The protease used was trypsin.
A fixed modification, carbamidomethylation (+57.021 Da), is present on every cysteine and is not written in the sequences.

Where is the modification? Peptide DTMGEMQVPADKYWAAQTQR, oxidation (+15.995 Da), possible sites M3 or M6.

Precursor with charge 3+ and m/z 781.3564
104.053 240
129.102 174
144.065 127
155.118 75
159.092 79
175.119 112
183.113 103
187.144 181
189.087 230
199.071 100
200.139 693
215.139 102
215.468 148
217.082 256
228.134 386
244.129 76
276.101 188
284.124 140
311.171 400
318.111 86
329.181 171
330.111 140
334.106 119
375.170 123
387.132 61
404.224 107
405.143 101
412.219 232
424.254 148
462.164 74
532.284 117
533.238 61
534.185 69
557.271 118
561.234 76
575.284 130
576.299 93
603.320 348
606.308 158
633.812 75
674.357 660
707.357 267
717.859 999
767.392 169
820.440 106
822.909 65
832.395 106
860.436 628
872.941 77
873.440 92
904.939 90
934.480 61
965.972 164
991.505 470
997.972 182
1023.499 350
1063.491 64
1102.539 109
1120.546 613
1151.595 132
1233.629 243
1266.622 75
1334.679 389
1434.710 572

M6 accounts for b4 at 405.143, y15^2 at 904.939 and y17^2 at 997.972, which M3 cannot do. Assigned site M6: DTMGEM(+15.99)QVPADKYWAAQTQR.

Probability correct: 99%
Fragment ions: y1 (175.119), y3 (404.224), y4 (532.284), y5 (603.320), y6 (674.357), y7 (860.436), y8 (1023.499), y9 (1151.595), y9^2 (576.299), y10 (1266.622), y10^2 (633.812), y12 (1434.710), y12^2 (717.859), y13^2 (767.392), y15^2 (904.939), y17^2 (997.972), y18^2 (1063.491), b2 (217.082), b4 (405.143), b5 (534.185), y14-NH3^2 (822.909), y15-CH4SO^2 (872.941), y17-CH4SO^2 (965.972), b2-H2O (199.071), b3-H2O (330.111), b4-H2O (387.132), a2 (189.087), DK internal (244.129), M(+15.99)Q internal (276.101), PAD internal (284.124), MGE internal (318.111), GEM(+15.99) internal (334.106), M(+15.99)QV internal (375.170), PADK internal (412.219), GEM(+15.99)Q internal (462.164), PADKY internal (575.284), Imm-M (104.053), Imm-W (159.092), y15-CH4SO^2 M+1 (873.440)
Apparently also in the isolation window: NITIEGNISGTDSIK, 2+, precursor 781.41. Ions: b2 (228.134), b3 (329.181), y7 (707.357), y8 (820.440), y9 (934.480), y10 (991.505), y11 (1120.546), y12 (1233.629), y13 (1334.679)